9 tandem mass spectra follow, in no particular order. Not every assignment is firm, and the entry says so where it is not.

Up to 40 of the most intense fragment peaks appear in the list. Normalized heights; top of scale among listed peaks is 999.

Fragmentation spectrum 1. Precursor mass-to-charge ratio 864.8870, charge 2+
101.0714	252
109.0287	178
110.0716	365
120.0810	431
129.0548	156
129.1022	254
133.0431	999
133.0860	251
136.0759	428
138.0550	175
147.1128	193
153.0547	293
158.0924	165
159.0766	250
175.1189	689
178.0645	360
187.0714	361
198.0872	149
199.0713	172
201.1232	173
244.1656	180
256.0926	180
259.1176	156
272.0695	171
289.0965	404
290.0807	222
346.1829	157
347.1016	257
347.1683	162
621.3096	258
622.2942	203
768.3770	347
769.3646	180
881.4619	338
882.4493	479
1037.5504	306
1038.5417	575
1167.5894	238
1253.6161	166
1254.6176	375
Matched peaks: 101.0714 [immonium Q], 120.0810 [immonium F], 133.0431 [immonium C(cam)], 158.0924 [y1-NH3], 159.0766 [a2], 175.1189 [y1], 187.0714 [b2], 347.1016 [b3], 347.1683 [y3], 622.2942 [y5], 769.3646 [y6], 882.4493 [y7], 1038.5417 [y9], 1167.5894 [y10], 1254.6176 [y11]
Possible sequences:
  GEC[Carbamidomethyl]QSEGVLFFQGN[Deamidated]R: likely, 70%
  GEC[Carbamidomethyl]QSEGVLFFQ[Deamidated]GNR: long shot, 25%
The peaks do not settle the modification site.

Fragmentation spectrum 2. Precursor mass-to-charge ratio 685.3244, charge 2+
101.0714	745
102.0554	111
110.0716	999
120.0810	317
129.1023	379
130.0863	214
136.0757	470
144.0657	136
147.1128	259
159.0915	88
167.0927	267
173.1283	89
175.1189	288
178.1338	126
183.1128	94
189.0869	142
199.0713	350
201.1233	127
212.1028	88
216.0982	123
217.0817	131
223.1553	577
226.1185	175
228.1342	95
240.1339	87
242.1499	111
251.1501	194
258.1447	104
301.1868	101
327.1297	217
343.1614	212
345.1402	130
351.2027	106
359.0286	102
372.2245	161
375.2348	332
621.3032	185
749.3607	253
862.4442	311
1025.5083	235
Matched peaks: 101.0714 [immonium Q], 136.0757 [immonium Y], 175.1189 [y1], 189.0869 [a2], 199.0713 [b2-H2O], 217.0817 [b2], 327.1297 [b3-H2O], 345.1402 [b3], 375.2348 [y3], 621.3032 [y5], 862.4442 [y7], 1025.5083 [y8]
Possible sequences:
  N[Deamidated]TQYLQMDSLR: likely, 80%
  NTQ[Deamidated]YLQMDSLR: long shot, 15%
The peaks do not settle the modification site.

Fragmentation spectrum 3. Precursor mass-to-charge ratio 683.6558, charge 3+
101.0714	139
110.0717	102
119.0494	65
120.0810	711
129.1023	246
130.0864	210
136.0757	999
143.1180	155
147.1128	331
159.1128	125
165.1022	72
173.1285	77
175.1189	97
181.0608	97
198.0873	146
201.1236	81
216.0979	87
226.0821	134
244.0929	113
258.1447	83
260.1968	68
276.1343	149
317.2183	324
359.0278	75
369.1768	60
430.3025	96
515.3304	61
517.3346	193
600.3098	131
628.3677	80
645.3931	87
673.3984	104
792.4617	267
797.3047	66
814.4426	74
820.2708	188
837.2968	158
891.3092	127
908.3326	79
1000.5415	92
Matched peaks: 101.0714 [a1], 120.0810 [immonium F], 129.1023 [y1-H2O], 130.0864 [y1-NH3], 136.0757 [immonium Y], 147.1128 [y1], 159.1128 [y3++], 173.1285 [internal SI-CO], 201.1236 [internal SI], 216.0979 [a2], 226.0821 [b2-H2O], 244.0929 [b2], 258.1447 [internal SIG], 260.1968 [y2], 276.1343 [internal FQ], 317.2183 [y3], 430.3025 [y4], 517.3346 [y5], 628.3677 [y6-NH3], 645.3931 [y6], 792.4617 [y7], 820.2708 [b7-NH3], 837.2968 [b7], 891.3092 [b8-NH3], 908.3326 [b8]
Possible sequences:
  QDLNDNDAYSVFQSIGLK plus a sodium ion in place of a proton (+21.982 Da), site not determined: very likely, 90%

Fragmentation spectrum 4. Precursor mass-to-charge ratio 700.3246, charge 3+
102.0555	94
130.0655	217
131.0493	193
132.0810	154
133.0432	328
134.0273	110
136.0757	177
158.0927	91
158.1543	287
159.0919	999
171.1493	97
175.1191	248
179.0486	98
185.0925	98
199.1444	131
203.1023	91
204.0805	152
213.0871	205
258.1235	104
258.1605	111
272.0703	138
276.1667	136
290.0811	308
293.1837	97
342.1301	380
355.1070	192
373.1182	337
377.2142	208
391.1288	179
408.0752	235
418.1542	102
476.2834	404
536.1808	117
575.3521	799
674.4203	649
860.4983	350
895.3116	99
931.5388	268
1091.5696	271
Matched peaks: 102.0555 [immonium E], 133.0432 [a1], 136.0757 [immonium Y], 158.0927 [y1-NH3], 159.0919 [immonium W], 171.1493 [internal VV-CO], 175.1191 [y1], 185.0925 [internal PD-CO], 199.1444 [internal VV], 203.1023 [internal TT], 213.0871 [internal PD], 258.1235 [internal AW], 272.0703 [b2-H2O], 276.1667 [y2], 290.0811 [b2], 342.1301 [internal PDE], 373.1182 [b3-H2O], 377.2142 [y3], 391.1288 [b3], 418.1542 [internal C[Carbamidomethyl]AW], 476.2834 [y4], 536.1808 [b4-H2O], 575.3521 [y5], 674.4203 [y6], 860.4983 [y7], 895.3116 [b7], 931.5388 [y8], 1091.5696 [y9]
Possible sequences:
  C[Carbamidomethyl]Q[Deamidated]TYPDEIC[Carbamidomethyl]AWVVVTTR: near certain, 99%
Elemental formula: C91H139N23O30S2 | Bond coverage: 12 of 16 | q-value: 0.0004

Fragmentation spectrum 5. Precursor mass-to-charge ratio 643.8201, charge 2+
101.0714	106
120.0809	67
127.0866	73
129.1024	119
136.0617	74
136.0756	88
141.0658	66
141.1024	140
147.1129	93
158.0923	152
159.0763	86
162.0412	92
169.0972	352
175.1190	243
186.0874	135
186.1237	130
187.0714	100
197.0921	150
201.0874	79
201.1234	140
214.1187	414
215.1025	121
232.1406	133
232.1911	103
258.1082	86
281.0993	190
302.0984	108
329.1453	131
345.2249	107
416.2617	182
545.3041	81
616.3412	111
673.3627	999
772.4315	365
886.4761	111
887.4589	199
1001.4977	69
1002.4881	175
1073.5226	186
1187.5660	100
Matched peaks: 158.0923 [y1-NH3], 159.0763 [internal AD-CO], 175.1190 [y1], 186.0874 [internal NA], 186.1237 [a2], 187.0714 [internal AD], 197.0921 [b2-NH3], 201.0874 [internal AE], 214.1187 [b2], 215.1025 [internal N[Deamidated]V], 232.1406 [y2], 258.1082 [internal GAE], 302.0984 [internal ADN[Deamidated]], 329.1453 [internal GAEA], 345.2249 [y3], 416.2617 [y4], 545.3041 [y5], 616.3412 [y6], 673.3627 [y7], 772.4315 [y8], 887.4589 [y9], 1002.4881 [y10], 1073.5226 [y11], 1187.5660 [y12]
Possible sequences:
  VNADN[Deamidated]VGAEALGR: near certain, 98%
Elemental formula: C52H87N17O21 | Bond coverage: 12 of 12 | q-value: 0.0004

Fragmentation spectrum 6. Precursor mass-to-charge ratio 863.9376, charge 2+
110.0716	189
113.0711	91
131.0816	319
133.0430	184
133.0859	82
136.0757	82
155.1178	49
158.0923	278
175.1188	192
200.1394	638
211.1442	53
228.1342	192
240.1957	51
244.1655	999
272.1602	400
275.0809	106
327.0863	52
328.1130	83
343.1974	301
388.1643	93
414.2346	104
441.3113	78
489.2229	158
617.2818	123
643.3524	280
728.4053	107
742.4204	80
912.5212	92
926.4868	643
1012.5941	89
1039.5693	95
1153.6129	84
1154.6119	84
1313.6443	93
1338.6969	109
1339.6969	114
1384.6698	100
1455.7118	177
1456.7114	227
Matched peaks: 131.0816 [a1], 133.0430 [immonium C(cam)], 158.0923 [y1-NH3], 175.1188 [y1], 200.1394 [internal NL-CO], 211.1442 [internal LP], 228.1342 [internal NL], 244.1655 [a2], 272.1602 [b2], 275.0809 [internal C[Carbamidomethyl]N], 343.1974 [b3], 388.1643 [internal C[Carbamidomethyl]NL], 414.2346 [b4], 489.2229 [y4], 617.2818 [y5], 926.4868 [y8], 1039.5693 [y9], 1153.6129 [y10], 1154.6119 [y10 isotope], 1313.6443 [y11], 1384.6698 [y12], 1455.7118 [y13], 1456.7114 [y13 isotope]
Possible sequences:
  [Carbamidomethyl]-TIAAC[Carbamidomethyl]NLPIVQGPC[Carbamidomethyl]R: toss-up, 50%
  something unlisted: toss-up, 50%

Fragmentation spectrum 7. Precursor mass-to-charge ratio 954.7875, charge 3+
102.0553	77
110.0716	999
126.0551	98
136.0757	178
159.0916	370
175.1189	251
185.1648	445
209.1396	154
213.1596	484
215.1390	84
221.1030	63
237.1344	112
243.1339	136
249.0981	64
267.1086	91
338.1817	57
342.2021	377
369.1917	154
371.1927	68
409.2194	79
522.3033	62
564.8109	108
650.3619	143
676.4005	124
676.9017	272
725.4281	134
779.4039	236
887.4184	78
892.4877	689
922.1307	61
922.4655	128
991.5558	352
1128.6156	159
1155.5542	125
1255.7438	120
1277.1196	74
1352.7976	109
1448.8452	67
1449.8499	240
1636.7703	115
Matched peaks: 102.0553 [immonium E], 110.0716 [immonium H], 136.0757 [immonium Y], 175.1189 [y1], 185.1648 [a2], 209.1396 [internal HV-CO], 213.1596 [b2], 215.1390 [internal LE-CO], 237.1344 [internal HV], 243.1339 [internal LE], 249.0981 [internal EH-H2O], 267.1086 [internal EH], 338.1817 [y2], 342.2021 [b3], 371.1927 [internal IEQ], 409.2194 [y3], 522.3033 [y4], 564.8109 [y9++], 650.3619 [y5], 779.4039 [y6], 887.4184 [b15-H3PO4++], 892.4877 [y7], 922.1307 [p-H3PO4+++], 922.4655 [p-H3PO4+++ isotope], 991.5558 [y8], 1128.6156 [y9], 1155.5542 [y19-H3PO4++], 1636.7703 [b14-H3PO4]
Possible sequences:
  VLEIPDRDS[Phospho]EEELEHVIEQIAYR: very likely, 85%
  something unlisted: long shot, 15%
Elemental formula: C121H193N32O46P | Bond coverage: 11 of 22

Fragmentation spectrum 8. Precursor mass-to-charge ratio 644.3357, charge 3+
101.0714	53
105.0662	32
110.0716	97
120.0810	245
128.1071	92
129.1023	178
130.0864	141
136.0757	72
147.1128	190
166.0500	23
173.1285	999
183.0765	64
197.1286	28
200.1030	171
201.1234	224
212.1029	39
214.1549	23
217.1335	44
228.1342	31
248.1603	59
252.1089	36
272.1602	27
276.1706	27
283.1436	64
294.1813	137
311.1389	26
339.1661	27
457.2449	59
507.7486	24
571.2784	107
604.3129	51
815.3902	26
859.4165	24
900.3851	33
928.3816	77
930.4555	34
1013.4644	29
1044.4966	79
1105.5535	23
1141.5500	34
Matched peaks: 101.0714 [immonium Q], 110.0716 [immonium H], 120.0810 [immonium F], 129.1023 [y1-H2O], 130.0864 [y1-NH3], 136.0757 [immonium Y], 147.1128 [y1], 173.1285 [a2], 200.1030 [internal AQ], 201.1234 [b2], 228.1342 [internal LN], 252.1089 [internal HN], 272.1602 [b3], 276.1706 [y2-H2O], 283.1436 [internal FY-CO], 294.1813 [y2], 311.1389 [internal FY], 457.2449 [y3], 604.3129 [y4], 1105.5535 [y8]
Possible sequences:
  SIAQLNAQHNHIFYFK: toss-up, 45%
  SIAQLNAQHNHLFYFK: toss-up, 45%
The I/L forms fit the peaks equally well.

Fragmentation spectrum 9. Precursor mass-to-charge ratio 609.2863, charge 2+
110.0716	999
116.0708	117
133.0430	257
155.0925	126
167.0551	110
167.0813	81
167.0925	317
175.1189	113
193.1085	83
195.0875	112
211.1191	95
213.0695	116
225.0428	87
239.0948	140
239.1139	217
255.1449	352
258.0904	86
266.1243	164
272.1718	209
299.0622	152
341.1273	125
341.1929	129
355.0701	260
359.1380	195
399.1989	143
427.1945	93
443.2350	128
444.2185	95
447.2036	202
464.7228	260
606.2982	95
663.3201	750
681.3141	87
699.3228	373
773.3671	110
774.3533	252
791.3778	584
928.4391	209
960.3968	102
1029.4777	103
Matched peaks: 110.0716 [immonium H], 175.1189 [y1], 211.1191 [internal TH-CO], 239.1139 [internal TH], 255.1449 [y2-NH3], 266.1243 [internal HQ], 272.1718 [y2], 399.1989 [a4], 427.1945 [b4], 443.2350 [y4], 464.7228 [y8++], 606.2982 [y5], 663.3201 [y6], 774.3533 [y7-NH3], 791.3778 [y7], 928.4391 [y8], 1029.4777 [y9]
Possible sequences:
  STTHQGYGNPR: near certain, 99%
Elemental formula: C50H76N18O18 | Bond coverage: 8 of 10 | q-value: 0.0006

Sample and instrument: The origin of the sample is Rattus norvegicus. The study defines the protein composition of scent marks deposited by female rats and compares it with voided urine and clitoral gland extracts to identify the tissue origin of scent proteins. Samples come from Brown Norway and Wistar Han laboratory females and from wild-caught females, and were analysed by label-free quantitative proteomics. For digestion, trypsin was used.